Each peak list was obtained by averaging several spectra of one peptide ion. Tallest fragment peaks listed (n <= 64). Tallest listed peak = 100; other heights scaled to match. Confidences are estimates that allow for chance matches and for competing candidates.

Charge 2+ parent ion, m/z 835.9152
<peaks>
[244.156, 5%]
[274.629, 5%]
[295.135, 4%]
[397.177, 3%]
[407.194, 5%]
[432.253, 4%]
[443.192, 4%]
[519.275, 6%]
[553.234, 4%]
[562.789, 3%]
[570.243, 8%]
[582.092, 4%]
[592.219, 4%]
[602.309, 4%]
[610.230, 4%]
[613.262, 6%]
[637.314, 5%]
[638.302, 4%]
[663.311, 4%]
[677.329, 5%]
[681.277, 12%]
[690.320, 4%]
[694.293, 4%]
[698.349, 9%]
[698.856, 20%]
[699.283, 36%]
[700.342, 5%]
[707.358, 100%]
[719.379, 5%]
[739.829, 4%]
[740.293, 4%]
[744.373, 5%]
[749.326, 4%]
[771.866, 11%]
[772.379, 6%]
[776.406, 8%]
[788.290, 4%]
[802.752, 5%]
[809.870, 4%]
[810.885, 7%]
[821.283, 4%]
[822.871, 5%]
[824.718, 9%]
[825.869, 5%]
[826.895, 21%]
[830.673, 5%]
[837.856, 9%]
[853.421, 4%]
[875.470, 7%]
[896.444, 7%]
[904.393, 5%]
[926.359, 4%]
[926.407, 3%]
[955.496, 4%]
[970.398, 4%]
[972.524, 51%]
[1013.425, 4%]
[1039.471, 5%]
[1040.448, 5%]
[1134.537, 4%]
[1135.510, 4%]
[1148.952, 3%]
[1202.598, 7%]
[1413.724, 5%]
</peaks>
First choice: GAEPNTEPVGSISLGDK
Assignment confidence: almost certain, 99%
Modifications: none | Formula: C70H115N19O28 | Intensity explained: 64% | Cleavages seen: 11 of 16 | Residues whose order the peaks leave open: G1-A2, P4-N5, L14-K17
Peak labels:
y4	432.253
y5	519.275
b6-17	553.234
b6	570.243
internal-PNTEPV	638.302
b7-18	681.277
y14-18^2	698.349
y14-17^2	698.856
b7	699.283
y14^2	707.358
y7	719.379
y15^2	771.866
y15^2 M+1	772.379
y8	776.406
precursor-18^2	826.895
y9	875.470
y10-17	955.496
y10	972.524
b11	1039.471
b12-18	1134.537
b12-17	1135.510
y12	1202.598
y14	1413.724

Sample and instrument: Sample species: Zea mays. Ion dissociation was performed by CID.